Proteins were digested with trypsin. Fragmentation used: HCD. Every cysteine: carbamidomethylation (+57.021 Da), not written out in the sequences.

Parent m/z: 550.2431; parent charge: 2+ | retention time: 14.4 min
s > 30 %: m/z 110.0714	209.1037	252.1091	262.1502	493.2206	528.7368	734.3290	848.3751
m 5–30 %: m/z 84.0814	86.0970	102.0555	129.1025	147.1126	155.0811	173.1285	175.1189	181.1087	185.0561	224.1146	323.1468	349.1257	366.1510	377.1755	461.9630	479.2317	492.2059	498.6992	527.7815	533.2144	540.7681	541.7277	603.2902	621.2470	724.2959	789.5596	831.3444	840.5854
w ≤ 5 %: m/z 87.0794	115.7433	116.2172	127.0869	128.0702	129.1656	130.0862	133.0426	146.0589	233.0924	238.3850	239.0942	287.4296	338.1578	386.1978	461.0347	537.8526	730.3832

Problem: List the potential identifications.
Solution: (carb)-AHNIEDDSR, 99%

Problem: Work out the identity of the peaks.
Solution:
imm(L/I): 86.0970
imm(E): 102.0555
imm(H): 110.0714
y1: 175.1189
a2: 224.1146
b2: 252.1091
y2: 262.1502
a3: 338.1578
b3-NH3: 349.1257
b3: 366.1510
y3: 377.1755
b4: 479.2317
y4: 492.2059
y8++: 493.2206
p-NH3++: 541.7277
y5: 621.2470
y6: 734.3290
y7-NH3: 831.3444
y7: 848.3751

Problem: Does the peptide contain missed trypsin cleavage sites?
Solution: Zero missed sites.

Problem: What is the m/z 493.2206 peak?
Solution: That's y8++ at m/z 493.2206, in other words the last 8 residues (HNIEDDSR), charge 2+.

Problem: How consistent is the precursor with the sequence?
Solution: The calculated m/z equals 550.2418; accordingly, the error equals +2.4 ppm.

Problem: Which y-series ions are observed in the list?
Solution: y1, y2, y3, y4, y5, y6, y7 and y8.